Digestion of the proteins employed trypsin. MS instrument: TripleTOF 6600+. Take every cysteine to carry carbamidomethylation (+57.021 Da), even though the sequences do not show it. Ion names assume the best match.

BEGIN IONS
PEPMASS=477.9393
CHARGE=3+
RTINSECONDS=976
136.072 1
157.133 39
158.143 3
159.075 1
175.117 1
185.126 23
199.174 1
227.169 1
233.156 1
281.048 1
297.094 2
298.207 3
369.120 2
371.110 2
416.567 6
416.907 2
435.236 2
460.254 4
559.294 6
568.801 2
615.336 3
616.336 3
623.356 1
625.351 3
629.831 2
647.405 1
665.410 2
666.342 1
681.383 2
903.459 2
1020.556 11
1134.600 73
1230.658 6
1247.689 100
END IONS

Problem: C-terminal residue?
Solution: Arginine [R].

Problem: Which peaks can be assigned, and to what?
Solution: 175.117 [y1 +R] | 435.236 [y3 +PY] | 460.254 [y8++] | 1020.556 [y9 +T] | 1134.600 [y10 +N] | 1247.689 [y11 +I] | 416.567 [y11+++] | 185.126 [b2 +AI] | 298.207 [b3 +I] | 559.294 [y10-NH3++] | 1230.658 [y11-NH3] | 615.336 [y11-H2O++] | 157.133 [a2] | 159.075 [int. TG] | 136.072 [imm(Y)]

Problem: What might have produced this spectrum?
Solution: AIINTTGGLRPYR (98%)